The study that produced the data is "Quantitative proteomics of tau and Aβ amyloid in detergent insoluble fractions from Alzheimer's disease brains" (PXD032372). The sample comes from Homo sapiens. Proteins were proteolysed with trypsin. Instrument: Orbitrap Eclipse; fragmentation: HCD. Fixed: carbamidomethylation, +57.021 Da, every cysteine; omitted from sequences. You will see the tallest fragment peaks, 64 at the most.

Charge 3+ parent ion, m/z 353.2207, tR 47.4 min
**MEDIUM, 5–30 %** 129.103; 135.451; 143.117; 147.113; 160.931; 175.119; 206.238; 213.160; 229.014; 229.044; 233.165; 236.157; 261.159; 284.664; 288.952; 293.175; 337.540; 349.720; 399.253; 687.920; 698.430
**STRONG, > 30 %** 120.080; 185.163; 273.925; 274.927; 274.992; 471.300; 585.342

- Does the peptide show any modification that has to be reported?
  No reportable modification.

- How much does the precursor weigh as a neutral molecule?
  Subtract 1.00728 from the m/z and multiply the result by 3: 1056.640 Da.

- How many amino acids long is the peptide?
  Length: 9 residues.

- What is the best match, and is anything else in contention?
  FLVLNPAKR
How sure: secure

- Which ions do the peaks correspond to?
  {"y1": 175.119, "y4": 471.300, "y4²⁺": 236.157, "y5": 585.342, "y5²⁺": 293.175, "y6": 698.430, "y6²⁺": 349.720, "y7²⁺": 399.253, "b2": 261.159, "y5-NH3²⁺": 284.664, "a2": 233.165, "internal LV-CO": 185.163, "internal LV": 213.160, "imm. F": 120.080}

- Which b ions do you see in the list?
  b2.

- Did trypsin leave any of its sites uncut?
  Uncut after K8; total 1.

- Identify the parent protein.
  MAP/microtubule affinity-regulating kinase 4 (MARK4, Q96L34), residues 290 to 298.